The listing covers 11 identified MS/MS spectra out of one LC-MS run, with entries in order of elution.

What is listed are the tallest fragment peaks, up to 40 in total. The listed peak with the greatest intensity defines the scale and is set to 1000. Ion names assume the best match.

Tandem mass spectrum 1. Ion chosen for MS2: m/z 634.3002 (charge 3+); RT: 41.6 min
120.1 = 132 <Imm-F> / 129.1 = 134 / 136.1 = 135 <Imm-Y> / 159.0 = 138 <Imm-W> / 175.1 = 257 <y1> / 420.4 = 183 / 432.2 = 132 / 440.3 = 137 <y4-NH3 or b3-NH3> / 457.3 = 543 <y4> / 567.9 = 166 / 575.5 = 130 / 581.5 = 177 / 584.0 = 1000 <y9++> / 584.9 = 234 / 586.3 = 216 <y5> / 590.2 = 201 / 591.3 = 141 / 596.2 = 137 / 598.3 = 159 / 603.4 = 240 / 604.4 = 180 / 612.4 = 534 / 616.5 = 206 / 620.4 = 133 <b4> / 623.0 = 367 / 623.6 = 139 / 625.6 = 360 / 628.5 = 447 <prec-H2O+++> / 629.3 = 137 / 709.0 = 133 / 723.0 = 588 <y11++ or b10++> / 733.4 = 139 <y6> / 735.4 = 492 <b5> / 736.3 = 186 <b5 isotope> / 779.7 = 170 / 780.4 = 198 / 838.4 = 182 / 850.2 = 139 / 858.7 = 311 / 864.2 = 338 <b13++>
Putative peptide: WRNYDYNRFEPGQR
Probability: 0.99
Competing matches: none in contention

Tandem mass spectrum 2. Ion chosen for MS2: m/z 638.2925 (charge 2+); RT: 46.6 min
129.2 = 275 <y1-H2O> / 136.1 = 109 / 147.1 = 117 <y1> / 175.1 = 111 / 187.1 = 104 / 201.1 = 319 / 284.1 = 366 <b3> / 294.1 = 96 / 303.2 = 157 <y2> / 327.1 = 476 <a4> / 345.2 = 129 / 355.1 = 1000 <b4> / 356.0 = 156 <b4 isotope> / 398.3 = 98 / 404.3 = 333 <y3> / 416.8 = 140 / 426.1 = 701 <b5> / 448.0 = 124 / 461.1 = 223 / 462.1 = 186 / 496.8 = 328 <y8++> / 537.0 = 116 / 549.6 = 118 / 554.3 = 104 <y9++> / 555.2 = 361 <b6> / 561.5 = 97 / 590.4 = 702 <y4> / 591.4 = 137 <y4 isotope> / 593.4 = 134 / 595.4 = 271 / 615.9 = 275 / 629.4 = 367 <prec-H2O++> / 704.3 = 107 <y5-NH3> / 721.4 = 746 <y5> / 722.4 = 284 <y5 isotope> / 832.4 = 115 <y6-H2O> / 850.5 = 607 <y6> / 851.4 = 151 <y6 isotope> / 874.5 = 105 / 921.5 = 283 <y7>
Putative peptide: [Gln->pyro-Glu]-QGDAAEMWTRK
Probability: 0.99
Competing matches: none in contention

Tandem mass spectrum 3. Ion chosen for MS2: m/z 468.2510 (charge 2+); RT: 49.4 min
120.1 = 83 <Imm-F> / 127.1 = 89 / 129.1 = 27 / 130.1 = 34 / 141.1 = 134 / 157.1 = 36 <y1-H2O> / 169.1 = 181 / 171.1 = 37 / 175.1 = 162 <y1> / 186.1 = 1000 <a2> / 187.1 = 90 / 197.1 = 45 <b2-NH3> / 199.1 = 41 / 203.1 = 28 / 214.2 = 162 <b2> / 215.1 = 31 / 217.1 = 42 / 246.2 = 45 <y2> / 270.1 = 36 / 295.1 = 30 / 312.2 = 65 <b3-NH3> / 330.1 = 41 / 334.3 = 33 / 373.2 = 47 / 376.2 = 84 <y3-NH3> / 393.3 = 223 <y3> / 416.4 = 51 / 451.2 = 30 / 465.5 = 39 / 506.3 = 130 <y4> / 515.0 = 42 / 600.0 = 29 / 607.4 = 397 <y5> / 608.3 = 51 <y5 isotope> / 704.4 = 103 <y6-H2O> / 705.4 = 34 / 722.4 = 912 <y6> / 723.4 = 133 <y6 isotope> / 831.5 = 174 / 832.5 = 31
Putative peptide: NVDTIFAR
Probability: 0.99
Competing matches: none in contention

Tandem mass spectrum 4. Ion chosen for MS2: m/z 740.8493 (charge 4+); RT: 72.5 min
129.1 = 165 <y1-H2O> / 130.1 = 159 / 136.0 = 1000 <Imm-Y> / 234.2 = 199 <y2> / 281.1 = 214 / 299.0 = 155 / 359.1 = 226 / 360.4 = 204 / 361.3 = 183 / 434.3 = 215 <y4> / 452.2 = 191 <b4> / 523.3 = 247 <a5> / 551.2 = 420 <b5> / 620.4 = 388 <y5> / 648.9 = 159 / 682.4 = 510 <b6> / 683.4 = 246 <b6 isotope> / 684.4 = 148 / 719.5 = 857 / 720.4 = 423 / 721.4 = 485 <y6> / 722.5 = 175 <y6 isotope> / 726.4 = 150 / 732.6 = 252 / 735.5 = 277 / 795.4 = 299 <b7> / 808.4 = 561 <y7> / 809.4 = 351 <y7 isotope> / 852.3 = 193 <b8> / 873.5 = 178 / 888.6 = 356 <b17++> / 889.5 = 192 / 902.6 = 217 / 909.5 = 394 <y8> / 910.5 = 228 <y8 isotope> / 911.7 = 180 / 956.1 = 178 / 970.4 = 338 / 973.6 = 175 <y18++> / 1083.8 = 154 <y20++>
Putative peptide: GHQEVMIGYSDSNKDGGYLTSTWSLSK
Probability: 0.99
Competing matches: none in contention

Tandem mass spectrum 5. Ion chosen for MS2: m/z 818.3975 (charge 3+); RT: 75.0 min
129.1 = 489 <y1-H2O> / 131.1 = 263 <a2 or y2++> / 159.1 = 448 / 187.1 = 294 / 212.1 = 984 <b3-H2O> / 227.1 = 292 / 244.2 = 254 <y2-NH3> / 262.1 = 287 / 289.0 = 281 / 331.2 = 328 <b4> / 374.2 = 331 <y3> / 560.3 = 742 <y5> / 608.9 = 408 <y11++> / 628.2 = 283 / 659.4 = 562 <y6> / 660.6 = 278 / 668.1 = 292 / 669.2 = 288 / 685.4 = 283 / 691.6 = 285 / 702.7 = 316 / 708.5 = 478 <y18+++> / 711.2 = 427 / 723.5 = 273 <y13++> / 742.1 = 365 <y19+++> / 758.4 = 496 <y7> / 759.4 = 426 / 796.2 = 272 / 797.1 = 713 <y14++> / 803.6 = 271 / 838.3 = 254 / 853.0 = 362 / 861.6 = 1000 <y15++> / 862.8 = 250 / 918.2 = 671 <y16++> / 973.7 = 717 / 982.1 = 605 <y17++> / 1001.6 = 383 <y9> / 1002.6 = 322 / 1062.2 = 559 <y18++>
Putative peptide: ASATC[Carbamidomethyl]QLEFNDSKGWVVGELNK
Probability: 0.99
Competing matches: none in contention

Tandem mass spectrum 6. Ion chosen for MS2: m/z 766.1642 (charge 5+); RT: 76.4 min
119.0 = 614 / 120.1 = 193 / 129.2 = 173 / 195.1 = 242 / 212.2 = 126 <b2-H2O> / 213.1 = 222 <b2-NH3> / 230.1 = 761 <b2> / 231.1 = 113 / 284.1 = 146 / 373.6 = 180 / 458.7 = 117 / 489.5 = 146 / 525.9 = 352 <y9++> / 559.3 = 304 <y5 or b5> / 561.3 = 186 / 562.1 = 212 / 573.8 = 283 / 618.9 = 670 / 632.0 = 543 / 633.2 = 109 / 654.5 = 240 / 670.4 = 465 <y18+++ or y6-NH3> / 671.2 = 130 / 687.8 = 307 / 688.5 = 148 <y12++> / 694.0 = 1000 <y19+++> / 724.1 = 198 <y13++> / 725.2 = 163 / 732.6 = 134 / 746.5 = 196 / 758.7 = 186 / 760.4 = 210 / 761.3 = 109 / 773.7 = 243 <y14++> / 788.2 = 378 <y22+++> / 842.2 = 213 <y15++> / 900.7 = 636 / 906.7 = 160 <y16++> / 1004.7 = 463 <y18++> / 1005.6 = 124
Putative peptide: TQPMTRDEFEDDAPDAPVEHVALPDSEFKAELAR
Probability: 0.90
Competing matches: none in contention

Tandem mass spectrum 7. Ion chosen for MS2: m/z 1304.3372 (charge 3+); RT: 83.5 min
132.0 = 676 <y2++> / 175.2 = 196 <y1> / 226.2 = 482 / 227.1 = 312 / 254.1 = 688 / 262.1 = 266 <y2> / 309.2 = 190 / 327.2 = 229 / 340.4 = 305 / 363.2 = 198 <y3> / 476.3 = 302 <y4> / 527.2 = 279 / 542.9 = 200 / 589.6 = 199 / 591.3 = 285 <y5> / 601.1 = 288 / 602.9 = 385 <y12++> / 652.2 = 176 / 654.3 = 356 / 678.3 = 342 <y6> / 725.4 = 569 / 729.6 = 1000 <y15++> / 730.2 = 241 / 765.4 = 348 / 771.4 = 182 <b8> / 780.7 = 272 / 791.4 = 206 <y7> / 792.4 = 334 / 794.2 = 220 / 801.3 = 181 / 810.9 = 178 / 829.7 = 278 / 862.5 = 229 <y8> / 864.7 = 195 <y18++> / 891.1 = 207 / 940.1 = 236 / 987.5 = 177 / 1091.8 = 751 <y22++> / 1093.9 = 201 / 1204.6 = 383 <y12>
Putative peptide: KVFPNGAGGYVQPEITAPQTQAQAPGVPASSALSDLTSR
Probability: 0.90
Competing matches: none in contention

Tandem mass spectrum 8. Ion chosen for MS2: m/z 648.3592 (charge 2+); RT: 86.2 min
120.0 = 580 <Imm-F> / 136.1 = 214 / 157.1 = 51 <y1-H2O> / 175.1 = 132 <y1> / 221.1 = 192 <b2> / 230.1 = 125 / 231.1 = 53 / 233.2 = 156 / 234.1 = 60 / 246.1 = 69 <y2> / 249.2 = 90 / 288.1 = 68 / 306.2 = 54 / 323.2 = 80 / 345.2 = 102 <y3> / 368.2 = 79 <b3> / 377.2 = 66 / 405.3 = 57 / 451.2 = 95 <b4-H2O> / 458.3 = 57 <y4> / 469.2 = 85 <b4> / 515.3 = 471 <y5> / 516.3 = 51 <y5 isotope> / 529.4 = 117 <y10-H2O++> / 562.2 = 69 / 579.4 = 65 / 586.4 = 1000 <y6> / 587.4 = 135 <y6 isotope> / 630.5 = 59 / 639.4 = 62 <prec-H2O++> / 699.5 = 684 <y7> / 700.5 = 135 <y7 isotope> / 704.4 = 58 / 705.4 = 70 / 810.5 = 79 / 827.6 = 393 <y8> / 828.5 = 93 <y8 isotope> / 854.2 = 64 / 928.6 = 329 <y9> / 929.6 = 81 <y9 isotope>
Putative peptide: YGFTQIAGLVAR
Probability: 0.99
Competing matches: none in contention

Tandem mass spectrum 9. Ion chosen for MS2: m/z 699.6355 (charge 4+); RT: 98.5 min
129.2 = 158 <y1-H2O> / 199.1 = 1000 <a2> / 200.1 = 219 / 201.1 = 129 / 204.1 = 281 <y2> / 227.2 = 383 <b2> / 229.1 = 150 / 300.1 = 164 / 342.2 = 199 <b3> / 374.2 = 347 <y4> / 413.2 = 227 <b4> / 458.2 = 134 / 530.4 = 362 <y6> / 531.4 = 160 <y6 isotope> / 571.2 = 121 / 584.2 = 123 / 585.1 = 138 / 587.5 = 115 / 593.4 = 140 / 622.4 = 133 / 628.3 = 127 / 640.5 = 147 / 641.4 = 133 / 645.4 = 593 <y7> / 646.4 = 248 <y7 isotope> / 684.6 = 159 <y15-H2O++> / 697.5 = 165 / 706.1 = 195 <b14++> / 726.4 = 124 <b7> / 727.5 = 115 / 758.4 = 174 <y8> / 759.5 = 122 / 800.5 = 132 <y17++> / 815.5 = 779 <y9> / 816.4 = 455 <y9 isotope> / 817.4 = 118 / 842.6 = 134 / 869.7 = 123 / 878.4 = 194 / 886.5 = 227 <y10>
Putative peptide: LIDAIEAAGVKDLTIASNNAGIDGVGLGK
Probability: 0.90
Competing matches: none in contention

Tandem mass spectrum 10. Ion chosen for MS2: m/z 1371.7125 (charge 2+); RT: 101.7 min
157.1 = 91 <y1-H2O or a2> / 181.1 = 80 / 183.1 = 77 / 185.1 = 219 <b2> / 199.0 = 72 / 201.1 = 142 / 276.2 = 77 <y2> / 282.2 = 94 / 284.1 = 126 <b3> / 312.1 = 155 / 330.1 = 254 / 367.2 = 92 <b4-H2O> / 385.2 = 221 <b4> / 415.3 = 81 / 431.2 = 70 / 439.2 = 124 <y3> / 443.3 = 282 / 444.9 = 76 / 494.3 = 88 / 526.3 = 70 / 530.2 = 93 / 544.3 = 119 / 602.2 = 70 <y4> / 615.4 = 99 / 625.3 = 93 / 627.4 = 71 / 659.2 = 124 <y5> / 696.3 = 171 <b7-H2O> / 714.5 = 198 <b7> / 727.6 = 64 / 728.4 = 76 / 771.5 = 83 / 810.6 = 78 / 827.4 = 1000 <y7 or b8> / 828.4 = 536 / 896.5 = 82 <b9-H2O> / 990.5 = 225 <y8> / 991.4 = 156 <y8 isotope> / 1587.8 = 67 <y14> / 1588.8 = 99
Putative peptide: IAVTPTMISLQPNSVSLYPAGYYTR
Probability: 0.90
Competing matches: none in contention

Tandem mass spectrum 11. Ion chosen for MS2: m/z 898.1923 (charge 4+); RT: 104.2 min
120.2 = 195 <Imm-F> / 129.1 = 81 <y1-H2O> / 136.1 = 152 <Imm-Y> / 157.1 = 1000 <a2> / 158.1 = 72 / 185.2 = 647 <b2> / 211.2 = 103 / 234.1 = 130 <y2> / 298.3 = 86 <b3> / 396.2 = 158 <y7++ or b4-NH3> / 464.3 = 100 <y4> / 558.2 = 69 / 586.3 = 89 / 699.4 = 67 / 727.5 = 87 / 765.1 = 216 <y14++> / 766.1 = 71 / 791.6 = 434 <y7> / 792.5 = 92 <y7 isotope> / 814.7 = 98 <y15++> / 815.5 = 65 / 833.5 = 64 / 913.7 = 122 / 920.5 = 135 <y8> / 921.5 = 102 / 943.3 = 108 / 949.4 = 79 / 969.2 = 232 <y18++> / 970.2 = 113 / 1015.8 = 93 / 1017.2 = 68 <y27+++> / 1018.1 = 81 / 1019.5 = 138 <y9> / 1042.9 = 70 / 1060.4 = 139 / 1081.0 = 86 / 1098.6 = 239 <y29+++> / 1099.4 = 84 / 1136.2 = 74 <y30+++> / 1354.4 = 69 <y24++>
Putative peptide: ALIDEGFHPMTMYFPLVVHGAMLVEPTETESK
Probability: 0.90
Competing matches: none in contention

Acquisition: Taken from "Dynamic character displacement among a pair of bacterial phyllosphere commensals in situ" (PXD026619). The study's record names Rhizobium sp. Leaf68 and Sphingomonas sp. Leaf257. The peptides come from proteins digested with trypsin. Instrument: Orbitrap Fusion (fragmentation by HCD). Low-resolution MS/MS; allow 0.5 m/z on fragment masses.